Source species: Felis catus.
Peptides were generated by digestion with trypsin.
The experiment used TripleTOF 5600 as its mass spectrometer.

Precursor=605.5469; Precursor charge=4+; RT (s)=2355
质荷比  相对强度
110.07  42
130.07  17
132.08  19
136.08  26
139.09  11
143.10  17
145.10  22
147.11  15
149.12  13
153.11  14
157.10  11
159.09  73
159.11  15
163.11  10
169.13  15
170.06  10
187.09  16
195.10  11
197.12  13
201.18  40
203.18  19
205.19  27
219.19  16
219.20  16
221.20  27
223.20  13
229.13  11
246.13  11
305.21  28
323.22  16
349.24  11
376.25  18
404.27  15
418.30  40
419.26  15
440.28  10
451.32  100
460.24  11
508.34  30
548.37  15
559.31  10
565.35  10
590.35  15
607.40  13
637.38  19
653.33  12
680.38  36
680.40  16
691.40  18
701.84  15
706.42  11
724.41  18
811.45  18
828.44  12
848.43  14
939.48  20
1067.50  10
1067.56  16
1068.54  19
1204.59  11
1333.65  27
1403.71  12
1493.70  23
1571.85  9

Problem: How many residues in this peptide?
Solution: It has 14 residues.

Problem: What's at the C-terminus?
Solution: Lysine [K].

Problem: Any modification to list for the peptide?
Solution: Yes; an iTRAQ 8-plex tag on the N-terminus, carbamidomethylation on C9 and an iTRAQ 8-plex tag on K14.

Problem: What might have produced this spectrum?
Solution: (+304.21)-LFDMQQHEC(+57.02)AMSWK(+304.21)
Match confidence: 0.99

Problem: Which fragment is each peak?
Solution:
451.32  y1 +K(+304.21)
418.30  b1 +(+304.21)-L
680.40  b3 +FD
811.45  b4 +M
939.48  b5 +Q
1067.56  b6 +Q
1204.59  b7 +H
1333.65  b8 +E
1493.70  b9 +C(+57.02)
706.42  y3-18
1068.54  y6-18
110.07  immonium H
159.09  immonium W
305.21  whole tag

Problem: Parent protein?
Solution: WD repeat-containing protein 91 (WDR91, A0ABI7WWP8), residues 587 to 600.

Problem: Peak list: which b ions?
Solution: b1, b3, b4, b5, b6, b7, b8 and b9.